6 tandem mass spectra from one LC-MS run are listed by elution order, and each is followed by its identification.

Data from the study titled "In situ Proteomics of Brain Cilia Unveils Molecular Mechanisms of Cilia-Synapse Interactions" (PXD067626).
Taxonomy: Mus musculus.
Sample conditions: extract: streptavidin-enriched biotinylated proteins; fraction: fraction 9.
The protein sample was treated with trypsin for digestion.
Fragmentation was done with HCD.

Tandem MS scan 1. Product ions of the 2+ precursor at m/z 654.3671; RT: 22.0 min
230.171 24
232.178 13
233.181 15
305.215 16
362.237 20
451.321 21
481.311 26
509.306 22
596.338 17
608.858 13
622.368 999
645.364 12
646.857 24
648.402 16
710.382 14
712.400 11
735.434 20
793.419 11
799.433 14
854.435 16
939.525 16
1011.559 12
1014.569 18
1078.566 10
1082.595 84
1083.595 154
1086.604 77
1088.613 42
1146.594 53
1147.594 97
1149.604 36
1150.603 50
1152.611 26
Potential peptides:
1. [+304.2071]-GFSGGM[+15.9949]K[+304.2071] - 0.90
Assigned peaks:
451.321: y1 +K[+304.2071]
712.400: y4 +GGM[+15.9949]
799.433: y5 +S
362.237: b1 +[+304.2071]-G
509.306: b2 +F
596.338: b3 +S
710.382: b5 +GG
648.402: y4-CH4SO
735.434: y5-CH4SO
793.419: b6-CH4SO
481.311: a2
622.368: parent-CH4SO(2+)
645.364: parent-H2O(2+)
305.215: intact tag

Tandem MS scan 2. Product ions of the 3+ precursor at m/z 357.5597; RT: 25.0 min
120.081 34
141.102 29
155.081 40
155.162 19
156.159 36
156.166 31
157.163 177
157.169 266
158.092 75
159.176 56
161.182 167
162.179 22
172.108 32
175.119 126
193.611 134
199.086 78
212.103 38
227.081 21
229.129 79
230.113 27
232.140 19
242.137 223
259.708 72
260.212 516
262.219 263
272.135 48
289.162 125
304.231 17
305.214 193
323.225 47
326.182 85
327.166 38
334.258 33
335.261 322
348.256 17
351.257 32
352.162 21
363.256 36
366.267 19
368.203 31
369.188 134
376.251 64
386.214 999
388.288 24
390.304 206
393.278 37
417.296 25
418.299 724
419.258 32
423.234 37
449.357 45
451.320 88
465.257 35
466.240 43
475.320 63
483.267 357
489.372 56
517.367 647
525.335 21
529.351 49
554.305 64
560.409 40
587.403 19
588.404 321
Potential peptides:
1. [+304.2071]-IVAPPGGR - 0.99
Assigned peaks:
175.119: y1 +R
232.140: y2 +G
289.162: y3 +G
386.214: y4 +P
193.611: y4(2+)
483.267: y5 +P
242.137: y5(2+)
554.305: y6 +A
418.299: b1 +[+304.2071]-I
517.367: b2 +V
588.404: b3 +A
158.092: y1-NH3
272.135: y3-NH3
368.203: y4-H2O
369.188: y4-NH3
466.240: y5-NH3
390.304: a1
489.372: a2
560.409: a3
155.081: internal PG
212.103: internal PGG
305.214: intact tag

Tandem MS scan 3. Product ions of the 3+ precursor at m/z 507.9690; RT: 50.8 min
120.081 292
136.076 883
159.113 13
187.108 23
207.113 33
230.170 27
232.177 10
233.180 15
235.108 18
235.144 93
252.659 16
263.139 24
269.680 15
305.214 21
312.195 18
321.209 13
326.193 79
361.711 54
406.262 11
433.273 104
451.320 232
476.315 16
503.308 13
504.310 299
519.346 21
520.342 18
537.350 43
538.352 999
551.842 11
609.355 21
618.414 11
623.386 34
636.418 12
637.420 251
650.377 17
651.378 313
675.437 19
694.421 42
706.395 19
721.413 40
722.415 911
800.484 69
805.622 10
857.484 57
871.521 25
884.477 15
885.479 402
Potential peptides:
1. [+304.2071]-QAFAYVSK[+304.2071] - 0.99
Assigned peaks:
451.320: y1 +K[+304.2071]
538.352: y2 +S
269.680: y2(2+)
637.420: y3 +V
800.484: y4 +Y
871.521: y5 +A
433.273: b1 +[+304.2071]-Q
504.310: b2 +A
651.378: b3 +F
722.415: b4 +A
885.479: b5 +Y
520.342: y2-H2O
476.315: a2
623.386: a3
694.421: a4
857.484: a5
159.113: internal VS-CO
187.108: internal VS
207.113: internal AY-CO
235.108: internal AY
235.144: internal YV-CO
263.139: internal YV
120.081: immonium F
136.076: immonium Y
305.214: intact tag

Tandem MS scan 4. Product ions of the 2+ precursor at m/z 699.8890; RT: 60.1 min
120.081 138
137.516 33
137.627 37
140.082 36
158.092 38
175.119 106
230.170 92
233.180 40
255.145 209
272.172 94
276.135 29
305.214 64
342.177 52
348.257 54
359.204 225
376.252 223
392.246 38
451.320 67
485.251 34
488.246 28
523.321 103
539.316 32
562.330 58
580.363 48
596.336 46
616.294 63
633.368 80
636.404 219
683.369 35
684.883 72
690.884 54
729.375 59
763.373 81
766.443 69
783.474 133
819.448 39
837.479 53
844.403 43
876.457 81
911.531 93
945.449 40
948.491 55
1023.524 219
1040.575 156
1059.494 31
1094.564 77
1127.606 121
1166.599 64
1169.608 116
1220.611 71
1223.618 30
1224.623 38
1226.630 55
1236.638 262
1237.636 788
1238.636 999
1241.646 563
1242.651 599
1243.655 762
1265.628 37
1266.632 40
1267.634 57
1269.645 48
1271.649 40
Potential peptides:
1. [+304.2071]-AFLFQESPR - 0.99
Assigned peaks:
175.119: y1 +R
272.172: y2 +P
359.204: y3 +S
488.246: y4 +E
763.373: y6 +FQ
876.457: y7 +L
1023.524: y8 +F
376.252: b1 +[+304.2071]-A
523.321: b2 +F
636.404: b3 +L
783.474: b4 +F
911.531: b5 +Q
1040.575: b6 +E
1127.606: b7 +S
158.092: y1-NH3
255.145: y2-NH3
342.177: y3-NH3
348.257: a1
690.884: parent-H2O(2+)
120.081: immonium F
305.214: intact tag

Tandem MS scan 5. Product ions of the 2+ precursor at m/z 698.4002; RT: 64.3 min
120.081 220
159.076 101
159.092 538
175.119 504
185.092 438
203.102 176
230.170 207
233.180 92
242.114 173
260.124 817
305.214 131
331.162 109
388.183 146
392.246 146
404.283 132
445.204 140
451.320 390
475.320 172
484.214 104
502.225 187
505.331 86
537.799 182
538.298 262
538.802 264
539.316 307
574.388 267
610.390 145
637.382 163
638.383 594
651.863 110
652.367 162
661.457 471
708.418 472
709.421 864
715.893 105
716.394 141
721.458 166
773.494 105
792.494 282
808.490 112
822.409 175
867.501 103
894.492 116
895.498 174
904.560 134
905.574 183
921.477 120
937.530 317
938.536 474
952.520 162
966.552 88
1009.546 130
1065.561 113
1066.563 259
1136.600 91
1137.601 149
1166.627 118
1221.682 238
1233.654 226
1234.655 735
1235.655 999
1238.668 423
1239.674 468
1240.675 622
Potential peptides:
1. [+304.2071]-GLVFAISNDR - 0.90
Assigned peaks:
175.119: y1 +R
822.409: y7
921.477: y8 +V
475.320: b2 +[+304.2071]-GL
574.388: b3 +V
721.458: b4 +F
792.494: b5 +A
905.574: b6 +I
1221.682: b9 +SND
120.081: immonium F
305.214: intact tag

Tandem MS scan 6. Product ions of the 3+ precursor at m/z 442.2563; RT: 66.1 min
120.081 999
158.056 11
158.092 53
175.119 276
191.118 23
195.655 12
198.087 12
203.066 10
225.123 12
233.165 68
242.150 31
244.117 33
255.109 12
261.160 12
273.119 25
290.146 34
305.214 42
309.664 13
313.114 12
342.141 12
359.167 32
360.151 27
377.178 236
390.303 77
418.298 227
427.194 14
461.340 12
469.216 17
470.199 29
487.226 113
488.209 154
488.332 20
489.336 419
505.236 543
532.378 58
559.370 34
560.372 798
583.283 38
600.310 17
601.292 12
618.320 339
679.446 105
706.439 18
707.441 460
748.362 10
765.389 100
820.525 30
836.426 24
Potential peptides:
1. [+304.2071]-IAAFLQSDR - 0.99
Assigned peaks:
175.119: y1 +R
290.146: y2 +D
377.178: y3 +S
505.236: y4 +Q
618.320: y5 +L
309.664: y5(2+)
765.389: y6 +F
836.426: y7 +A
418.298: b1 +[+304.2071]-I
489.336: b2 +A
560.372: b3 +A
707.441: b4 +F
820.525: b5 +L
158.092: y1-NH3
273.119: y2-NH3
359.167: y3-H2O
360.151: y3-NH3
487.226: y4-H2O
488.209: y4-NH3
244.117: y4-H2O(2+)
600.310: y5-H2O
601.292: y5-NH3
748.362: y6-NH3
390.303: a1
461.340: a2
532.378: a3
679.446: a4
203.066: internal SD
233.165: internal FL-CO
242.150: internal LQ
261.160: internal FL
120.081: immonium F
305.214: intact tag